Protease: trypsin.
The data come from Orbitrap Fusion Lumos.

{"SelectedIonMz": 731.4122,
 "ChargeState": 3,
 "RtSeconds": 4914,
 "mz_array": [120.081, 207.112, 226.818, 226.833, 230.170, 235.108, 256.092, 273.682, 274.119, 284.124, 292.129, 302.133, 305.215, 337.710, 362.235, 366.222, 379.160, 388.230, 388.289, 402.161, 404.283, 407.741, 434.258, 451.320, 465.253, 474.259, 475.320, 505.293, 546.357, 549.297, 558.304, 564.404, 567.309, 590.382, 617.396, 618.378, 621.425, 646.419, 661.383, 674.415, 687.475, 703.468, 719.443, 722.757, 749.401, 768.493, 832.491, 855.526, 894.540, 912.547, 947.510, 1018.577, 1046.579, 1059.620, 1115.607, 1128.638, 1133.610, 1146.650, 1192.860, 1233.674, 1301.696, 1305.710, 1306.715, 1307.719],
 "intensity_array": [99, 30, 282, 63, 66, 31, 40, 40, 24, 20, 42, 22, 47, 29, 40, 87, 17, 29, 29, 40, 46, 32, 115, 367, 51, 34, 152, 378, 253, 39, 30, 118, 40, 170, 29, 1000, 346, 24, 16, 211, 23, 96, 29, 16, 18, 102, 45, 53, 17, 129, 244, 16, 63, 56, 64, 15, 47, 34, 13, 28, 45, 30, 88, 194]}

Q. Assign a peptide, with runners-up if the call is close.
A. [+304.2071]-GLAQGTDVSFGSFGLK[+304.2071] (secure, 99%)

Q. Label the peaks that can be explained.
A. 451.320 -> y(1); 564.404 -> y(2); 621.425 -> y(3); 768.493 -> y(4); 855.526 -> y(5); 912.547 -> y(6); 1059.620 -> y(7); 1146.650 -> y(8); 362.235 -> b(1); 475.320 -> b(2); 546.357 -> b(3); 674.415 -> b(4); 832.491 -> b(6); 947.510 -> b(7); 1046.579 -> b(8); 1133.610 -> b(9); 894.540 -> y(6)-H2O; 1128.638 -> y(8)-H2O; 1115.607 -> b(9)-H2O; 646.419 -> a(4); 207.112 -> int(SF-CO); 235.108 -> int(SF); 274.119 -> int(SFG-H2O); 284.124 -> int(DVS-H2O); 292.129 -> int(SFG); 302.133 -> int(DVS); 379.160 -> int(SFGS); 402.161 -> int(QGTD); 120.081 -> F immonium; 305.215 -> whole tag

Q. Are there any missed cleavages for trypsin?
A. Zero.

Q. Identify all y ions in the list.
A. y1, y2, y3, y4, y5, y6, y7 and y8.

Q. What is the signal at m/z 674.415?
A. The signal at m/z 674.415 corresponds to b(4), namely the first 4 residues (GLAQ), charge 1+.

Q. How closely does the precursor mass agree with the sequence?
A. By calculation the m/z is 731.4117, which means an error of +0.6 ppm.